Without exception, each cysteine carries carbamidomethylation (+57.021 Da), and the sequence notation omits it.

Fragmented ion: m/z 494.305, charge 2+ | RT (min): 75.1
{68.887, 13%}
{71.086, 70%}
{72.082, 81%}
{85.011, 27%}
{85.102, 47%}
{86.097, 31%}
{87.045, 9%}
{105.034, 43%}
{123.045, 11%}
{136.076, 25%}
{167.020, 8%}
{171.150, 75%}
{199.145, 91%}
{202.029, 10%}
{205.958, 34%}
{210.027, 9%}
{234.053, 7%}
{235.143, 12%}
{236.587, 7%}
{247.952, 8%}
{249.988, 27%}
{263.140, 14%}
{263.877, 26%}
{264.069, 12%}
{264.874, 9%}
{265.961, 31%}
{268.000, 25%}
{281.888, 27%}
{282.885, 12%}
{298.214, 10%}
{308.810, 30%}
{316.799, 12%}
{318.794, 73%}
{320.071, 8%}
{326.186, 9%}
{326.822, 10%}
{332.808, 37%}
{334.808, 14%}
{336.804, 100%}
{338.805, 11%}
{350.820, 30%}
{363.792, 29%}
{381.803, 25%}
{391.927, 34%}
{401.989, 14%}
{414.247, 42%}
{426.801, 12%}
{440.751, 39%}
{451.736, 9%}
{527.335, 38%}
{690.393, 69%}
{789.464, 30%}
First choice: VVVYLAPAR
Match probability: 0.99
Mods: none | Theoretical neutral mass: 986.5913 Da | Matched intensity: 34% | Bonds covered: 4 of 8 | From protein: ATP-dependent DEAD/H RNA helicase (Tc00.1047053508153.1050, Q4E5Z1) | Taxon: Trypanosoma cruzi | Residues the ladder does not order: A6-R9
Labelled peaks:
72.082: imm(V)
86.097: imm(L/I)
136.076: imm(Y)
171.150: a2
199.145: b2
298.214: b3
326.186: y3-NH3
414.247: y4
527.335: y5
690.393: y6
789.464: y7

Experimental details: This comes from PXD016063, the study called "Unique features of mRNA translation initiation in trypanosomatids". The study covers Leishmania tarentolae and Trypanosoma cruzi strain CL Brener. The proteins underwent trypsin digestion. MS instrument: Q Exactive.